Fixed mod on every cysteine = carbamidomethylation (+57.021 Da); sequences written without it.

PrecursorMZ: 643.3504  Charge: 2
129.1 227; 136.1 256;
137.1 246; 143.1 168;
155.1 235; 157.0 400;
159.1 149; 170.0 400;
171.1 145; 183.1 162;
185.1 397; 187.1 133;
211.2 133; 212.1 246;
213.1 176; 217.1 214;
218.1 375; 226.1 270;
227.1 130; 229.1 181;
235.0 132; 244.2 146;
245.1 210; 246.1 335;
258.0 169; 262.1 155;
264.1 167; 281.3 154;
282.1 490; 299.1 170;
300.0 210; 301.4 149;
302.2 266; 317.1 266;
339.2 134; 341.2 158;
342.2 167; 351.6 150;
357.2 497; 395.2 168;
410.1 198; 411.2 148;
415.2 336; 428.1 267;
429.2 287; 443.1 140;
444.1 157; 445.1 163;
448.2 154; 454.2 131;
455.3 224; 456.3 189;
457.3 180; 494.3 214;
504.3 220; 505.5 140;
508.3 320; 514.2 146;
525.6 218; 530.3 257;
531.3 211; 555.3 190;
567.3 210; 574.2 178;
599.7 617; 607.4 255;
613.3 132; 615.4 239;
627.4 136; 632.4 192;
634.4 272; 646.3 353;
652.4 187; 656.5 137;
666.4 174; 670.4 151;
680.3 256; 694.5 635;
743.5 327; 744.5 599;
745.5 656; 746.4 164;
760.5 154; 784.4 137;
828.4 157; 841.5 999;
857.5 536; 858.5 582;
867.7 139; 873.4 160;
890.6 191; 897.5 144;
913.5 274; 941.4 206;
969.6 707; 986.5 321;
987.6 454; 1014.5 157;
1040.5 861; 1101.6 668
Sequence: NMAQFSVLLPR(+10.01)
Probability correct: 99%
Formula: C51[13C]6H94N12[15N]4O15S | Precursor mass error: -2.0 ppm | Explained intensity: 31% | Source protein: S-methyl-5'-thioadenosine phosphorylase (MTAP, Q13126) | Residues: 272-282 | Taxon: Homo sapiens | Measured neutral mass: 1284.686 Da | Residues whose order the peaks leave open: N1-M2
Fragment ions: y1 +R(+10.01) 185.1, y2 +P 282.1, y3 +L 395.2, y4 +L 508.3, y5 +V 607.4, y6 +S 694.5, y7 +F 841.5, y8 +Q 969.6, y9 +A 1040.5, b2 +NM 246.1, b3 +A 317.1, b4 +Q 445.1, b10 1101.6, b2-NH3 229.1, b3-H2O 299.1, b3-NH3 300.0, b4-NH3 428.1, b5-H2O 574.2, b8-H2O 873.4, a2 218.1, precursor-H2O²⁺ 634.4

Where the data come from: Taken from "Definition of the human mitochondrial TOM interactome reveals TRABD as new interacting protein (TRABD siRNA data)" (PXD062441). The sample analysed here came from Homo sapiens. Sample details: strain: HEK293 Flp-In T-REx; material: whole cell lysate; medium: SILAC DMEM high glucose with 10% dialyzed FBS; time: 72 h after siRNA transfection; silac mix: TRABD siRNA versus non-targeting siRNA. Digest: trypsin. The peptide ions were fragmented by HCD; the mass spectrometer was Orbitrap Ascend. Fragment m/z values are accurate only to about 0.5.